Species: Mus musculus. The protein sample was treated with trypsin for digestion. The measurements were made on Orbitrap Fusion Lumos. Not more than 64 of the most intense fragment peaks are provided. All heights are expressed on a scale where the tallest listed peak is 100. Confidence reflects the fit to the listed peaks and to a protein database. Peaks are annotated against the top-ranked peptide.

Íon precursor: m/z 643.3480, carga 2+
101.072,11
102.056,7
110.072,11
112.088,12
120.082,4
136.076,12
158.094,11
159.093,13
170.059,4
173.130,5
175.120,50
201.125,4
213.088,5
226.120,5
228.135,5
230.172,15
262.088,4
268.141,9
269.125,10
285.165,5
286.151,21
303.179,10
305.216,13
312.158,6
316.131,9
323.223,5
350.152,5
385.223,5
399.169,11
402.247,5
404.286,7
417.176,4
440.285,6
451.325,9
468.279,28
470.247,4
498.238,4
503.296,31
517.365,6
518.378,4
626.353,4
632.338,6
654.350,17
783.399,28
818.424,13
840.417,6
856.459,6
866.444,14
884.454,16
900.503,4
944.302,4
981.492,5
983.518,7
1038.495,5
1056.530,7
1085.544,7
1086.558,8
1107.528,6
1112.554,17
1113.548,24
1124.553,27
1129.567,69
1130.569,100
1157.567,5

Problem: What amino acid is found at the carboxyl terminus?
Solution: Arginine, written R.

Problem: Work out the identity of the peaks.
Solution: y1 +R 175.120 | y2 +Q 303.179 | y3 +V 402.247 | y4 +T 503.296 | y5 +E 632.338 | y6 +W 818.424 | b1 +[+304.2071]-Y 468.279 | b3 +WE 783.399 | b4 +T 884.454 | b5 +V 983.518 | y1-NH3 158.094 | y2-NH3 286.151 | y3-NH3 385.223 | b4-H2O 866.444 | a1 440.285 | a4 856.459 | WET-H2O internal 399.169 | WET internal 417.176 | Imm-Q 101.072 | Imm-E 102.056 | Imm-R-NH3 112.088 | Imm-Y 136.076 | Imm-W 159.093 | tag ion 305.216

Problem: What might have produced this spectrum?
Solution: [+304.2071]-YWETVQR
Estimated probability: 99%
Alternatives: none close

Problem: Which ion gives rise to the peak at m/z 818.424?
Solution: m/z 818.424 corresponds to y6, i.e. the last 6 residues (WETVQR), charge 1+.

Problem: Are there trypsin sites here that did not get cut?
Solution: None present.

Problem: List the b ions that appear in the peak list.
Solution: b1, b3, b4 and b5.

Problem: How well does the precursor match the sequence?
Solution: Error in ppm: +2.1 (calculated m/z 643.3466).